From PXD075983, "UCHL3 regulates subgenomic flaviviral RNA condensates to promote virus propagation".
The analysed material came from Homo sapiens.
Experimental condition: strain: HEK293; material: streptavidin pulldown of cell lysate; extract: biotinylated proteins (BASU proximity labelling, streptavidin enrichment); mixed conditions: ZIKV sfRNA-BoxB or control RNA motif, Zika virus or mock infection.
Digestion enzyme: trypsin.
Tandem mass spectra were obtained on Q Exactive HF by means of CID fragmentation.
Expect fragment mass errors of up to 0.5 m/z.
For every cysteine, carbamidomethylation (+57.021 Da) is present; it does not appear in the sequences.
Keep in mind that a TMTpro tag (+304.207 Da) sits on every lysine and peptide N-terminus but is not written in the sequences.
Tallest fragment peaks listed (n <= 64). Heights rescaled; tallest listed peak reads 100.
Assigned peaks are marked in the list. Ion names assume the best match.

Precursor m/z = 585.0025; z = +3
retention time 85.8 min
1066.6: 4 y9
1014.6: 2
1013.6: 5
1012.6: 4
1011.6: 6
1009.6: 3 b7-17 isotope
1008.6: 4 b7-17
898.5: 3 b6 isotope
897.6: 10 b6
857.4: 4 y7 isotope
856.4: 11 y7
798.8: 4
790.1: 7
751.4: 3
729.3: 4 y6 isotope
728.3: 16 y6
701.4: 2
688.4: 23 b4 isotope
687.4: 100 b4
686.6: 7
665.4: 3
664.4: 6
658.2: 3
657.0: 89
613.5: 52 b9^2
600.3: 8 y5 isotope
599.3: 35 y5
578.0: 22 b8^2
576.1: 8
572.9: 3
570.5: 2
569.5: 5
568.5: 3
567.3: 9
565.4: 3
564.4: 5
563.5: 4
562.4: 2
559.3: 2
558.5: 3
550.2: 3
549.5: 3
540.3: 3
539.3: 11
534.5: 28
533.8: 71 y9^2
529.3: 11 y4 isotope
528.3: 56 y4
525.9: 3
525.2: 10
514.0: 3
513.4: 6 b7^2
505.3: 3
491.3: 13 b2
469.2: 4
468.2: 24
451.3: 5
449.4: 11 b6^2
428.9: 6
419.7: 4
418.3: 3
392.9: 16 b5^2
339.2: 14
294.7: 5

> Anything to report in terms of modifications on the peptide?
The answer is no.

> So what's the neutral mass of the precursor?
Computed: 1751.986 Da. Method: (m/z − 1.00728) × 3.

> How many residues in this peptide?
13 residues in total.

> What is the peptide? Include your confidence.
SVPVPLQEAPQQR
Probability correct: 99%

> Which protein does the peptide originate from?
SH3 and PX domain-containing protein 2B (SH3PXD2B, A1X283), residues 742 to 754.

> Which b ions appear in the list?
b2, b4, b5, b6, b7, b8 and b9.

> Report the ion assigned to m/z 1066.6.
The signal at m/z 1066.6 is annotated y9: the last 9 residues (PLQEAPQQR), charge 1+.

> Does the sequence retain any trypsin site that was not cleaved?
Zero.